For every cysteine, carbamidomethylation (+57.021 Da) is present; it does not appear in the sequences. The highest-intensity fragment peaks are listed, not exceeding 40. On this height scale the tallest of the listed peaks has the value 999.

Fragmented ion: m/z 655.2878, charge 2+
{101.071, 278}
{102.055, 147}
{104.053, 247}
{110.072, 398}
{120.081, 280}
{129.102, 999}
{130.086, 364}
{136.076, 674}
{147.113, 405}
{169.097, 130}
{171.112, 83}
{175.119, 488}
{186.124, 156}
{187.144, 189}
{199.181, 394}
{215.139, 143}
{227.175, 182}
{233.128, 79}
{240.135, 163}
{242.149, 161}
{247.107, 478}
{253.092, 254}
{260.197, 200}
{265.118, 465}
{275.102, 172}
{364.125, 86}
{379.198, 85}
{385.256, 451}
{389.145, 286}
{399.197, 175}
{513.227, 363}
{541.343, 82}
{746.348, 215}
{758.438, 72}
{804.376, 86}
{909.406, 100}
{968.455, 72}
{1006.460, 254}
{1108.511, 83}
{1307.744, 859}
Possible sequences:
- TSDPYMDDPIR (prob. 0.99)
Precursor error: -3.5 ppm | Bonds covered: 5 of 10 | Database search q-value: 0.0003
Annotation: imm M at 104.053 | imm Y at 136.076 | y(1) at 175.119 | y(3) at 385.256 | y(6) at 746.348 | y(7) at 909.406 | y(8) at 1006.460

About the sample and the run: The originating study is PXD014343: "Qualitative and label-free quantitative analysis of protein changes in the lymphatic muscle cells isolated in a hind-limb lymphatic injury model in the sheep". The biological material was derived from Ovis aries. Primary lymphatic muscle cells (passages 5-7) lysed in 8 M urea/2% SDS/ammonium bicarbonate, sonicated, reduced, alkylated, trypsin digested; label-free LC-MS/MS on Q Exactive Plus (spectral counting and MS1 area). Experimental condition: material: primary lymphatic muscle cells (cultured); medium: DMEM high glucose with 10% fetal bovine serum; pooling: cells pooled from three sheep by leg of origin. Digest: trypsin.